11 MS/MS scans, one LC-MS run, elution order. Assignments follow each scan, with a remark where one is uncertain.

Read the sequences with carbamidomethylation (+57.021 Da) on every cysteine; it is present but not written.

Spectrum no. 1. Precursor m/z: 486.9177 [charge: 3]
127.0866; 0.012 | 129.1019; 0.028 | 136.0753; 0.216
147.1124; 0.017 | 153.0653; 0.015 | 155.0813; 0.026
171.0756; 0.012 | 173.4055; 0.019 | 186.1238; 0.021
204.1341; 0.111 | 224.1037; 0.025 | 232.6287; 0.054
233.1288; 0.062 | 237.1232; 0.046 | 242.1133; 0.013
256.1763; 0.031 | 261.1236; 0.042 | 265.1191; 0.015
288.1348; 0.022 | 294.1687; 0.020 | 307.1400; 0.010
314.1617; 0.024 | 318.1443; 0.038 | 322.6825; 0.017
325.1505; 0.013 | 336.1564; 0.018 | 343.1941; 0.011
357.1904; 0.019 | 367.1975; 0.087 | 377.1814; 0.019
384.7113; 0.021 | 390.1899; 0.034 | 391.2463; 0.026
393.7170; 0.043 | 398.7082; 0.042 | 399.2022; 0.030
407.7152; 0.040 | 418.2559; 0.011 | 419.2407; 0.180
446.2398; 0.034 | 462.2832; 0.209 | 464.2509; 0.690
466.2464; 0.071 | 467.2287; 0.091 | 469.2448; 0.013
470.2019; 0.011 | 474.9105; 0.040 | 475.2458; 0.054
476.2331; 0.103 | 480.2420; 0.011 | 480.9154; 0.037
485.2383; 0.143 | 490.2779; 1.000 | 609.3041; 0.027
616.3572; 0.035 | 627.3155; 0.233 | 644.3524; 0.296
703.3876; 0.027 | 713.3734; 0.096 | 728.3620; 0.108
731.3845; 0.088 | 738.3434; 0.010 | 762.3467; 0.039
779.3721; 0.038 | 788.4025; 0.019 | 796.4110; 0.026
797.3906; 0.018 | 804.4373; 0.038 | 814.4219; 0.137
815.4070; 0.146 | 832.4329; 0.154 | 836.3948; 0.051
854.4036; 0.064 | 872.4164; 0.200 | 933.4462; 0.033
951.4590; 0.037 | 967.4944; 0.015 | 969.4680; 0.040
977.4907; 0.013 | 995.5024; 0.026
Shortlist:
  RVYAPGSTYPYGK, confident
Elemental formula: C68H99N17O19 | Bonds covered: 11 of 12 | Protein match: Heme-binding protein A (hbpA, A0A0D8FTQ9) | Protein positions: 132-144 | Observed mass: 1457.731 Da
Peak annotations:
127.0866,internal-PG-CO
129.1019,y(1)-H2O
136.0753,Imm-Y
147.1124,y(1)
155.0813,internal-PG
186.1238,y(2)-H2O
204.1341,y(2)
224.1037,internal-PGS-H2O
232.6287,y(4)^2
233.1288,internal-YP-CO
237.1232,internal-TY-CO
242.1133,internal-PGS
256.1763,b(2)
261.1236,internal-YP
265.1191,internal-TY
294.1687,b(5)^2
314.1617,y(5)^2
318.1443,internal-PYG
322.6825,b(6)^2
357.1904,b(7)-H2O^2
367.1975,y(3)
391.2463,a(3)
407.7152,b(8)-H2O^2
419.2407,b(3)
446.2398,y(4)-H2O
462.2832,a(4)
464.2509,y(4)
476.2331,y(9)-H2O^2
480.9154,parent-H2O^3
485.2383,y(9)^2
490.2779,b(4)
616.3572,a(6)
627.3155,y(5)
644.3524,b(6)
703.3876,a(7)
713.3734,b(7)-H2O
728.3620,y(6)
731.3845,b(7)
797.3906,y(7)-H2O
804.4373,a(8)
814.4219,b(8)-H2O
832.4329,b(8)
854.4036,y(8)-H2O
872.4164,y(8)
951.4590,y(9)-H2O
967.4944,a(9)
969.4680,y(9)
977.4907,b(9)-H2O
995.5024,b(9)

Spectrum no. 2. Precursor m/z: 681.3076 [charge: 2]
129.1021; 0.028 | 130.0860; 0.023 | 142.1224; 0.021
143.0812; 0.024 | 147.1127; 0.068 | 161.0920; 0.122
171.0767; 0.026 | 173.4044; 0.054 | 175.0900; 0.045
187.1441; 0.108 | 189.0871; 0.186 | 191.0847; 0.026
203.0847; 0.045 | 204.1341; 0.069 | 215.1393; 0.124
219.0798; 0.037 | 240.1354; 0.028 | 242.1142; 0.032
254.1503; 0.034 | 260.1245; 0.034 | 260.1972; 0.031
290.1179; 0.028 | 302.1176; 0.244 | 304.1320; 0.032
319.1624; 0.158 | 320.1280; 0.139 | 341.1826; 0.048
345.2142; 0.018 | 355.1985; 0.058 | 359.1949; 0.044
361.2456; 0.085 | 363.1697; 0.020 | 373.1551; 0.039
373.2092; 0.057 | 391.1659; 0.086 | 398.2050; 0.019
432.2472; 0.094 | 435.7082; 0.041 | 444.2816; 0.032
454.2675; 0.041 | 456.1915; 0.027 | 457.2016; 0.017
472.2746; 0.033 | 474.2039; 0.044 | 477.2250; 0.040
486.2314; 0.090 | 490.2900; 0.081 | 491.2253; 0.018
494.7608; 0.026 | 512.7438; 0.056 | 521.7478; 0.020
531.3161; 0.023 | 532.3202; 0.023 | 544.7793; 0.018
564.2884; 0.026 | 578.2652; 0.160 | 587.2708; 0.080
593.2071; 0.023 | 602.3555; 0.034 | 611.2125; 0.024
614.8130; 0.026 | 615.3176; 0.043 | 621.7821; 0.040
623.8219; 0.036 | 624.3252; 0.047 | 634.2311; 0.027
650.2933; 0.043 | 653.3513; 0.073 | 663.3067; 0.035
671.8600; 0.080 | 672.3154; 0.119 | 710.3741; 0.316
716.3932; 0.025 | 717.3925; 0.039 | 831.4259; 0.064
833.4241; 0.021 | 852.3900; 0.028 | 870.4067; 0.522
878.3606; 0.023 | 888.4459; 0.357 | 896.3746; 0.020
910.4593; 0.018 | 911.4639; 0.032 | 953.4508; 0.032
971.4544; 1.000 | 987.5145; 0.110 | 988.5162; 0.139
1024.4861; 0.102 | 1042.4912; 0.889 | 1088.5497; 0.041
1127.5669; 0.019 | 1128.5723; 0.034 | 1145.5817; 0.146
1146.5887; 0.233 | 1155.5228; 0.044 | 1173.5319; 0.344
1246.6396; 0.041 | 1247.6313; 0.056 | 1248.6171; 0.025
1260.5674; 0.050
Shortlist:
  TSMATCGYETIK, confident
Elemental formula: C56H92N14O21S2 | Bonds covered: 11 of 11 | Protein match: Putative oxidoreductase (FEAC_05060, A0A0D8FWX2) | Protein positions: 346-357 | Observed mass: 1360.601 Da
Peak annotations:
129.1021,y(1)-H2O
130.0860,y(1)-NH3
147.1127,y(1)
161.0920,a(2)
171.0767,b(2)-H2O
175.0900,internal-MA-CO
187.1441,internal-TI-CO
189.0871,b(2)
191.0847,internal-SM-CO
203.0847,internal-MA
215.1393,internal-TI
219.0798,internal-SM
260.1972,y(2)
290.1179,internal-SMA
302.1176,b(3)-H2O
304.1320,internal-MAT
320.1280,b(3)
361.2456,y(3)
363.1697,a(4)
373.1551,b(4)-H2O
391.1659,b(4)
435.7082,y(7)^2
472.2746,y(4)-H2O
474.2039,b(5)-H2O
477.2250,y(8)-H2O^2
486.2314,y(8)^2
490.2900,y(4)
512.7438,y(9)-H2O^2
521.7478,y(9)^2
578.2652,y(10)-H2O^2
587.2708,y(10)^2
621.7821,y(11)-H2O^2
634.2311,b(6)-H2O
653.3513,y(5)
710.3741,y(6)
852.3900,y(7)-H2O
870.4067,y(7)
953.4508,y(8)-H2O
971.4544,y(8)
1024.4861,y(9)-H2O
1042.4912,y(9)
1155.5228,y(10)-H2O
1173.5319,y(10)
1260.5674,y(11)

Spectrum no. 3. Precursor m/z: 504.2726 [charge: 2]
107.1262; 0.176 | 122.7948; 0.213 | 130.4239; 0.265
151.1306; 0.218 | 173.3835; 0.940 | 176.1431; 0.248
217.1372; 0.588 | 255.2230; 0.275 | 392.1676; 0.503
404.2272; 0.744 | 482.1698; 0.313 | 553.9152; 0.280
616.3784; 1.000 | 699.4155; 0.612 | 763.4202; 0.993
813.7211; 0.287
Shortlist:
  MLM[Oxidation]LVATGR, probable
Elemental formula: C42H78N12O12S2 | Bonds covered: 3 of 8 | Protein match: DUF962 domain-containing protein (FEAC_11870, A0A0D8FVB2) | Protein positions: 81-89 | Observed mass: 1006.531 Da
Peak annotations:
217.1372,a(2)
392.1676,b(3)
404.2272,y(4)
616.3784,y(6)
699.4155,y(7)-CH4SO
763.4202,y(7)

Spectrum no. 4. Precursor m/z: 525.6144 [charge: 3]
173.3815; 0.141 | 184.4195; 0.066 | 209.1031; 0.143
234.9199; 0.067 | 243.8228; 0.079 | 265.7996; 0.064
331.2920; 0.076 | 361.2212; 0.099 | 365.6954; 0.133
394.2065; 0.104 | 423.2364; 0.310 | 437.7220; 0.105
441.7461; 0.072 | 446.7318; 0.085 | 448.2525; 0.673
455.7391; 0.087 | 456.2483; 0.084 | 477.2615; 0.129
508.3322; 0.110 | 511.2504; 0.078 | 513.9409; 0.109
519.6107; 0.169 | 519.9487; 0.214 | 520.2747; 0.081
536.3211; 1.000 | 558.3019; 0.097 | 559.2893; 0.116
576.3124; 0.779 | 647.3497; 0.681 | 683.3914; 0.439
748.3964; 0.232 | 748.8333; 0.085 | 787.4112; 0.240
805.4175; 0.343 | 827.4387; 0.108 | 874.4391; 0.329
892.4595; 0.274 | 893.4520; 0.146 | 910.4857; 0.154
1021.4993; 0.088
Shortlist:
  HATLLFSGTAQSSVR, confident
Elemental formula: C68H111N21O22 | Bonds covered: 10 of 14 | Protein match: Pyruvate dehydrogenase E1 component (aceE, A0A0D8FY29) | Protein positions: 802-816 | Observed mass: 1573.821 Da
Peak annotations:
209.1031,b(2)
361.2212,y(3)
365.6954,y(7)-H2O^2
394.2065,y(8)-H2O^2
423.2364,b(4)
437.7220,y(9)-H2O^2
446.7318,y(9)^2
448.2525,y(4)
455.7391,b(9)-H2O^2
456.2483,y(13)^3
519.6107,parent-H2O^3
519.9487,parent-H2O^3+i
536.3211,b(5)
558.3019,y(5)-H2O
559.2893,y(5)-NH3
576.3124,y(5)
647.3497,y(6)
683.3914,b(6)
748.3964,y(7)
787.4112,y(8)-H2O
805.4175,y(8)
827.4387,b(8)
874.4391,y(9)-H2O
892.4595,y(9)
910.4857,b(9)-H2O
1021.4993,y(10)-H2O

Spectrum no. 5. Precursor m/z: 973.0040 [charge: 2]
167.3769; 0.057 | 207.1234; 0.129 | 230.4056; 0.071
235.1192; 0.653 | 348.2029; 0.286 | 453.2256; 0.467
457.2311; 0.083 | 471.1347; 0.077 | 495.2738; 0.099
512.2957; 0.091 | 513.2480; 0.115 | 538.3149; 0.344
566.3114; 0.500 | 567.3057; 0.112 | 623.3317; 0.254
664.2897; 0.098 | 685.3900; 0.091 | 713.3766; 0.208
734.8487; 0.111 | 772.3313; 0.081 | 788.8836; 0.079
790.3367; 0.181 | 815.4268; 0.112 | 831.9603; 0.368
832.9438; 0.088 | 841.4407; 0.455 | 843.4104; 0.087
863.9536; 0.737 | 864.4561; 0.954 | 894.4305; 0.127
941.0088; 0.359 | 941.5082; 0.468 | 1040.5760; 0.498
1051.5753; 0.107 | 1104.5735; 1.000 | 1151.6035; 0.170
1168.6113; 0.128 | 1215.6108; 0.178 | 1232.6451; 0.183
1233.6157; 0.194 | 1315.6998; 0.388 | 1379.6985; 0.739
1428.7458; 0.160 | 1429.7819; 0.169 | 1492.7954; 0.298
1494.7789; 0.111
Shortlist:
  AFPHIFQPLSAM[Oxidation]NSQIK, confident
Elemental formula: C89H137N23O24S | Bonds covered: 8 of 16 | Protein match: Uncharacterized protein (FEAC_18960, A0A0D8FVY4) | Protein positions: 647-663 | Observed mass: 1943.993 Da
Peak annotations:
207.1234,internal-PH-CO
235.1192,internal-PH
348.2029,internal-PHI
453.2256,b(4)
495.2738,internal-FPHI
538.3149,a(5)
566.3114,b(5)
623.3317,internal-PHIFQ
713.3766,b(6)
815.4268,y(14)^2
841.4407,b(7)
843.4104,b(15)^2
863.9536,y(15)^2
864.4561,y(15)^2+i
894.4305,y(8)
941.0088,parent-CH4SO^2
941.5082,parent-CH4SO^2+i
1040.5760,y(10)-CH4SO
1051.5753,b(9)
1104.5735,y(10)
1215.6108,y(11)-NH3
1232.6451,y(11)
1315.6998,y(12)-CH4SO
1379.6985,y(12)
1492.7954,y(13)

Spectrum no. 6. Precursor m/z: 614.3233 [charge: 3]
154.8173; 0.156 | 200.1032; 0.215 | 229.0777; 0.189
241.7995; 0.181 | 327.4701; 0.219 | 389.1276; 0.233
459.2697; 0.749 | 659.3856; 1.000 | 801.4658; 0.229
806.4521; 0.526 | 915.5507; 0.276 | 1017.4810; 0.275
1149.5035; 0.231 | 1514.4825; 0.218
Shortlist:
  FTSQGLAQTTFSIAVNR, possible
Observed mass: 1839.948 Da
Peak annotations:
200.1032,internal-AQ
459.2697,y(4)
659.3856,y(6)
806.4521,y(7)
1017.4810,b(10)-H2O

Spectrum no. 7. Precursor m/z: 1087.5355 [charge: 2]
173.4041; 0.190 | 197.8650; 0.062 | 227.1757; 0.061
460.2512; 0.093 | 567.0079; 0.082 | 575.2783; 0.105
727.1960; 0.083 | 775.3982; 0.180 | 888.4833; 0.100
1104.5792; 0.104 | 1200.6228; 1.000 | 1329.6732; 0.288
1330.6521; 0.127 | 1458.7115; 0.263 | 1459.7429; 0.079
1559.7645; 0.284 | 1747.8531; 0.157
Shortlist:
  LIAEGMTEEPNTLSLDIGDR, probable
Elemental formula: C91H152N24O35S | Bonds covered: 9 of 19 | Protein match: XdhC Rossmann domain-containing protein (FEAC_01950, A0A0D8FY90) | Protein positions: 59-78 | Observed mass: 2173.056 Da
Peak annotations:
227.1757,b(2)
460.2512,y(4)
575.2783,y(5)
775.3982,y(7)
888.4833,y(8)
1200.6228,y(11)
1329.6732,y(12)
1458.7115,y(13)
1559.7645,y(14)

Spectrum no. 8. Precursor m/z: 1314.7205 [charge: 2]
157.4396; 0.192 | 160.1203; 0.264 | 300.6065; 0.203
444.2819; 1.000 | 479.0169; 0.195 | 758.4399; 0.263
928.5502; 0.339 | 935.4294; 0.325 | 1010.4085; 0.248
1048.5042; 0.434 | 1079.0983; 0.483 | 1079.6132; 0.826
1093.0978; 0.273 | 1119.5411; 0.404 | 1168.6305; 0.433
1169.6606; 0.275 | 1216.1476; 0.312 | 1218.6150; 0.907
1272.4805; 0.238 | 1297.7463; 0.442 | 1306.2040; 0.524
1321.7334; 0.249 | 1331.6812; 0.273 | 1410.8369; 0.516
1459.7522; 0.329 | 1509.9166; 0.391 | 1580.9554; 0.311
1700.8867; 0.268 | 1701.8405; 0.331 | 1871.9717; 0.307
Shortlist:
  VVGTDPNHDIAVLQIQGLSNLPTVK, probable
Elemental formula: C116H194N32O37 | Bonds covered: 10 of 24 | Protein match: Putative serine protease HtrA (htrA, A0A0D8FYJ5) | Protein positions: 272-296 | Observed mass: 2627.426 Da
Peak annotations:
444.2819,y(4)
758.4399,y(7)
928.5502,y(9)
935.4294,b(9)
1048.5042,b(10)
1079.0983,y(20)^2
1093.0978,b(21)^2
1119.5411,b(11)
1218.6150,b(12)
1297.7463,y(12)
1306.2040,parent-NH3^2
1331.6812,b(13)
1410.8369,y(13)
1459.7522,b(14)
1509.9166,y(14)
1580.9554,y(15)
1700.8867,b(16)

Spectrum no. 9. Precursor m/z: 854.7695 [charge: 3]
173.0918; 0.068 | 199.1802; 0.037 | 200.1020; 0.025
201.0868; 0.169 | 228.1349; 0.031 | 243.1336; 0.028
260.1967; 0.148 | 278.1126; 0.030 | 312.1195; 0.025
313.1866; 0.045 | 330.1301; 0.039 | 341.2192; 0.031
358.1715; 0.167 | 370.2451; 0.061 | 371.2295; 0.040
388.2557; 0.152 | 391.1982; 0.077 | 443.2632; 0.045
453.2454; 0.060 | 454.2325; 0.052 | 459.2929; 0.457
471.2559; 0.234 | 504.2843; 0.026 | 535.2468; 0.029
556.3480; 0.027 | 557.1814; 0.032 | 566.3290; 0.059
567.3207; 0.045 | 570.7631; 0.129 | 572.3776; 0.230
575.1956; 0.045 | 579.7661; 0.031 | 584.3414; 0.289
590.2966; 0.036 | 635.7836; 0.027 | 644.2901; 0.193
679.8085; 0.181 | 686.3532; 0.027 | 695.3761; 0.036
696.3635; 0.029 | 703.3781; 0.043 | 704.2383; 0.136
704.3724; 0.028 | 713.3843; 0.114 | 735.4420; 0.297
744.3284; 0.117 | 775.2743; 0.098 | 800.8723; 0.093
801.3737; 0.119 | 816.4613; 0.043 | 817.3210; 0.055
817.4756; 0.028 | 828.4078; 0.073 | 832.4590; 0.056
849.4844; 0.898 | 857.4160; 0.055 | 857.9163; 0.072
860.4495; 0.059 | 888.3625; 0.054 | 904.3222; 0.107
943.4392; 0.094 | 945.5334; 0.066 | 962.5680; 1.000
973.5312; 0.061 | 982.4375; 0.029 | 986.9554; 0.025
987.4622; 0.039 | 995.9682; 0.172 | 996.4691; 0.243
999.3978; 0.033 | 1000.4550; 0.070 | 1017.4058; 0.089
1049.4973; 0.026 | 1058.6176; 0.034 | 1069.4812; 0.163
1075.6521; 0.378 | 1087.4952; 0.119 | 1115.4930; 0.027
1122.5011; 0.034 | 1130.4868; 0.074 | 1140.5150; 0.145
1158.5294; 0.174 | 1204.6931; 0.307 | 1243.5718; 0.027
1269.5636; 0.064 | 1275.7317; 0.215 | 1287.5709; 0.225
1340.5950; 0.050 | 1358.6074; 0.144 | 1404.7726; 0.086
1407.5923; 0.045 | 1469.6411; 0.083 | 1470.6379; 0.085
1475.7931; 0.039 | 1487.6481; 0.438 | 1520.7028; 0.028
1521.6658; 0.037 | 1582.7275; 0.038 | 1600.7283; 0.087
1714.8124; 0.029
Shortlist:
  TAGQIIEDDGSAEAEIINYLAQIK, confident
Elemental formula: C111H180N28O41 | Bonds covered: 20 of 23 | Protein match: Electron transfer flavoprotein subunit beta (etfB2, A0A0D8FTU7) | Protein positions: 228-251 | Observed mass: 2561.287 Da
Peak annotations:
173.0918,b(2)
200.1020,internal-AQ
201.0868,internal-AE
228.1349,internal-IN
243.1336,internal-IE
260.1967,y(2)
278.1126,internal-NY
312.1195,internal-EAE-H2O
313.1866,internal-LAQ
330.1301,internal-EAE
341.2192,internal-IIN
358.1715,b(4)
370.2451,y(3)-H2O
371.2295,y(3)-NH3
388.2557,y(3)
391.1982,internal-INY
443.2632,a(5)
453.2454,b(5)-H2O
454.2325,b(5)-NH3
459.2929,y(4)
471.2559,b(5)
504.2843,internal-IINY
556.3480,a(6)
566.3290,b(6)-H2O
572.3776,y(5)
584.3414,b(6)
695.3761,b(7)-H2O
696.3635,b(7)-NH3
713.3843,b(7)
735.4420,y(6)
828.4078,b(8)
832.4590,y(7)-NH3
849.4844,y(7)
943.4392,b(9)
945.5334,y(8)-NH3
962.5680,y(8)
1000.4550,b(10)
1058.6176,y(9)-NH3
1069.4812,b(11)-H2O
1075.6521,y(9)
1087.4952,b(11)
1140.5150,b(12)-H2O
1158.5294,b(12)
1204.6931,y(10)
1269.5636,b(13)-H2O
1275.7317,y(11)
1287.5709,b(13)
1340.5950,b(14)-H2O
1358.6074,b(14)
1404.7726,y(12)
1469.6411,b(15)-H2O
1470.6379,b(15)-H2O+i
1487.6481,b(15)
1582.7275,b(16)-H2O
1600.7283,b(16)

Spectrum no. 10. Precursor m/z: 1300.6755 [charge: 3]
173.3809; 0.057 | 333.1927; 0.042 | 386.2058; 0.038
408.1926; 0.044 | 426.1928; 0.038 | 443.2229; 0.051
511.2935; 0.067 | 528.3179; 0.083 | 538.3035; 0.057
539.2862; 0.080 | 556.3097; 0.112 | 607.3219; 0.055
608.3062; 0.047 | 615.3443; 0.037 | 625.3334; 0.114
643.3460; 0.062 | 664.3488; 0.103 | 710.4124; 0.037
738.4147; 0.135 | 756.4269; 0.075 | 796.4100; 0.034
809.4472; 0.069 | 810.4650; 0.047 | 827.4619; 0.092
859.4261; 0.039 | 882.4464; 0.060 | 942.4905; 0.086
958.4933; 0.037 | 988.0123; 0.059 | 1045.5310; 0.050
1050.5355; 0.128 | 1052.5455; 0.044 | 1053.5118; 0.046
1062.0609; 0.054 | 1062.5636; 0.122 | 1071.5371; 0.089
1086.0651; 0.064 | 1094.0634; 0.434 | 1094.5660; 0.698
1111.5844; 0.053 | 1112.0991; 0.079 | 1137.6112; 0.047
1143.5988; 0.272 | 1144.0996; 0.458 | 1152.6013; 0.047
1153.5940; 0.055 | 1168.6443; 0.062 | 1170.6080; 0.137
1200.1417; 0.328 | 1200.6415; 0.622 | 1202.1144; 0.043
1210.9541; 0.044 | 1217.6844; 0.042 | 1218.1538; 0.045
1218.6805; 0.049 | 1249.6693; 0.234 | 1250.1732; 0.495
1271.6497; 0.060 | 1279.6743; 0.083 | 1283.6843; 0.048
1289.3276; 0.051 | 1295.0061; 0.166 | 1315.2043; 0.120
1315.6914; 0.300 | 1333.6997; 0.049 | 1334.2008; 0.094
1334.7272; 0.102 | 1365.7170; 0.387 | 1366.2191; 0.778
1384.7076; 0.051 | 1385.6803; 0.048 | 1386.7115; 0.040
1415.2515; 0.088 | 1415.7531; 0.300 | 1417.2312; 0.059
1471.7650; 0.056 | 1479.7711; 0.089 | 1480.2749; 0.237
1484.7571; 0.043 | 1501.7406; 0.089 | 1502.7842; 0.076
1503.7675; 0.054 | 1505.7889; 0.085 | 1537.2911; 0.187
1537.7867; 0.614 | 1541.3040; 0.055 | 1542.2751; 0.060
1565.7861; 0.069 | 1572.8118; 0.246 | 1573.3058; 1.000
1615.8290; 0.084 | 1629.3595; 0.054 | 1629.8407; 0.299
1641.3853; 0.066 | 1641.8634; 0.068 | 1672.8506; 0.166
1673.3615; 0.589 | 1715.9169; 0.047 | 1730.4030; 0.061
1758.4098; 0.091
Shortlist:
  TGINGLSIADEVTMVIVPDLVTAATRPDGTIDLAM[Oxidation]WK, confident
Elemental formula: C171H283N43O56S2 | Bonds covered: 19 of 36 | Protein match: Phage tail sheath protein (FEAC_28460, A0A0D8FR14) | Protein positions: 232-268 | Observed mass: 3899.005 Da
Peak annotations:
333.1927,y(2)
386.2058,b(4)
426.1928,b(5)-NH3
443.2229,b(5)
528.3179,a(6)
538.3035,b(6)-H2O
539.2862,b(6)-NH3
556.3097,b(6)
615.3443,a(7)
625.3334,b(7)-H2O
643.3460,b(7)
664.3488,y(5)
738.4147,b(8)-H2O
756.4269,b(8)
809.4472,b(9)-H2O
827.4619,b(9)
942.4905,b(10)
988.0123,y(18)^2
1045.5310,y(19)^2
1050.5355,y(9)
1053.5118,b(11)-H2O
1062.0609,y(20)-CH4SO^2
1062.5636,y(20)-CH4SO^2+i
1071.5371,b(11)
1094.0634,y(20)^2
1094.5660,y(20)^2+i
1143.5988,y(21)^2
1144.0996,y(21)^2+i
1152.6013,b(12)-H2O
1153.5940,b(12)-NH3
1170.6080,b(12)
1200.1417,y(22)^2
1200.6415,y(22)^2+i
1249.6693,y(23)^2
1250.1732,y(23)^2+i
1271.6497,b(13)
1295.0061,parent-NH3^3
1315.2043,y(24)^2
1365.7170,y(25)^2
1366.2191,y(25)^2+i
1385.6803,b(14)-NH3
1415.2515,y(26)^2
1417.2312,b(28)-NH3^2
1479.7711,y(27)^2
1480.2749,y(27)^2+i
1484.7571,b(15)-NH3
1501.7406,b(15)
1537.2911,y(28)^2
1537.7867,y(28)^2+i
1572.8118,y(29)^2
1629.3595,y(30)^2
1672.8506,y(31)^2
1673.3615,y(31)^2+i

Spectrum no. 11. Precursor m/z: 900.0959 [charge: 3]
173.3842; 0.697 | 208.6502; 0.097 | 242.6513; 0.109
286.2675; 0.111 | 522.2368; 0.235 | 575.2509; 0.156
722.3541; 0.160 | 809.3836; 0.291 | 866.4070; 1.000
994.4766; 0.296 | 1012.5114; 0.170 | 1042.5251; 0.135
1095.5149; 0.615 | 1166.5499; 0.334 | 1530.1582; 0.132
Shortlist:
  ADSGMIAALTVLEEMATQGSSLSEMR, probable
Elemental formula: C110H188N30O42S3 | Bonds covered: 7 of 25 | Protein match: Phosphomannomutase/phosphoglucomutase (algC, A0A0D8FVV0) | Protein positions: 334-359 | Observed mass: 2697.266 Da
Peak annotations:
522.2368,y(4)
575.2509,b(6)
722.3541,y(6)
809.3836,y(7)
866.4070,y(8)
1012.5114,b(11)-H2O
1095.5149,y(10)
1166.5499,y(11)

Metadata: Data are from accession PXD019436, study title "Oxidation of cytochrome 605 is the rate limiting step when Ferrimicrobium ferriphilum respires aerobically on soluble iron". This one is from Ferrimicrobium acidiphilum DSM 19497. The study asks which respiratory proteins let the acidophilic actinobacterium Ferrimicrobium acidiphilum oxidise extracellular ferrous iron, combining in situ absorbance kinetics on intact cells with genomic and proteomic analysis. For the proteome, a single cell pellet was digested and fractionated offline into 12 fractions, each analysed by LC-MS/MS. Sample conditions: strain: DSM 19497; material: cells. Proteolysis was carried out with trypsin. The spectra come from Orbitrap Fusion, and fragmentation was by HCD.